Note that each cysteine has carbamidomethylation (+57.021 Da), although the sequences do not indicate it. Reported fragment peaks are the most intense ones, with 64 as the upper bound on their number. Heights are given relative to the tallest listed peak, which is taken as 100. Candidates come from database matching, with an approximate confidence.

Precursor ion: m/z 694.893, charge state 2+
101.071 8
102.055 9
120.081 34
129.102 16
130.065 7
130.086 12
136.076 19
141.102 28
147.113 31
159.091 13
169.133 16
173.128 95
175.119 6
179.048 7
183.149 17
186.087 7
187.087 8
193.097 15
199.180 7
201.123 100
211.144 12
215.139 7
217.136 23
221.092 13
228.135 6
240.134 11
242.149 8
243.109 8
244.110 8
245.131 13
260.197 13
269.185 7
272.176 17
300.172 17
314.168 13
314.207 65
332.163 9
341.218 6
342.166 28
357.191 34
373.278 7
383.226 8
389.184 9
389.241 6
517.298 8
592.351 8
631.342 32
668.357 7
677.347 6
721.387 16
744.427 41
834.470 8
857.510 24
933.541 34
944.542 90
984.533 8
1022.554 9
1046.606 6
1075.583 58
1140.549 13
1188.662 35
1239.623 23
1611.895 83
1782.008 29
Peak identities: 101.071 imm(Q) | 102.055 imm(E) | 129.102 y1-H2O | 130.086 y1-NH3 | 147.113 y1 | 173.128 a2 | 201.123 b2 | 217.136 LM-CO internal | 228.135 IN internal | 242.149 QL internal | 243.109 NQ internal | 245.131 LM internal | 314.207 b3 | 332.163 LMS internal | 341.218 LIN internal | 389.241 y3 | 517.298 y4 | 631.342 y5 | 744.427 y6 | 857.510 y7 | 944.542 y8 | 1075.583 y9 | 1188.662 y10
Match: SILMSLINQLEK, probability 98%
Mods: none
Formula: C61H109N15O19S
Matched intensity: 52%
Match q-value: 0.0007
Precursor neutral mass: 1387.771 Da
Peptide ends: one end was not made by the enzyme

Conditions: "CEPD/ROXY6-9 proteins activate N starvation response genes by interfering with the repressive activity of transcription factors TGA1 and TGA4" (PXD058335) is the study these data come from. Organism(s): Arabidopsis thaliana. Experimental condition: strain: Col-0; material: root; treatment: biotin 150 µM, 1 h; extract: streptavidin pull-down of biotinylated proteins. The enzyme used for digestion was trypsin. Recorded on Q Exactive HF. Fragment m/z values are singly charged equivalents where a charge could be assigned, and as recorded otherwise.